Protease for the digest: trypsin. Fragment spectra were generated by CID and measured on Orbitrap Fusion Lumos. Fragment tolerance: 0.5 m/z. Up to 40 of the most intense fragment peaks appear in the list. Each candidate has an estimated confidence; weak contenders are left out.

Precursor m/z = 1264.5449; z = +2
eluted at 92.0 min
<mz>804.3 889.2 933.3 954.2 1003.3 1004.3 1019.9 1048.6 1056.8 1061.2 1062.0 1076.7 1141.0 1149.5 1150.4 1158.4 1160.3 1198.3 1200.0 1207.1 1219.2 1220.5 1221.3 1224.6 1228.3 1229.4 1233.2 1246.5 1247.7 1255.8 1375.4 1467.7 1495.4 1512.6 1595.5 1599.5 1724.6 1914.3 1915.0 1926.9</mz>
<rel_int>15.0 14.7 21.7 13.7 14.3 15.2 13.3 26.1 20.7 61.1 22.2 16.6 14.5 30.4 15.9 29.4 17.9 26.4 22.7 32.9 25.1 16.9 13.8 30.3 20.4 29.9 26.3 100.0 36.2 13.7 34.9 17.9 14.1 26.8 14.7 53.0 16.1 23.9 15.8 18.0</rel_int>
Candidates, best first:
* DWNWC[Nethylmaleimide]VSHNTVGAELENASDR (99%)
Calculated mass: 2527.0823 Da
Precursor mass error: -2.8 ppm
Share of listed intensity explained: 38%
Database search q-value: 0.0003
Neutral mass: 2527.075 Da
Fragment assignments:
y7 804.3
y8 933.3
y9 1004.3
y10 1061.2
y11 1160.3
y13 1375.4
y14 1512.6
y15 1599.5
y17 1926.9
y18^2 1056.8
y20^2 1207.1
b11 1467.7
b13 1595.5
b14 1724.6
parent-H2O^2 1255.8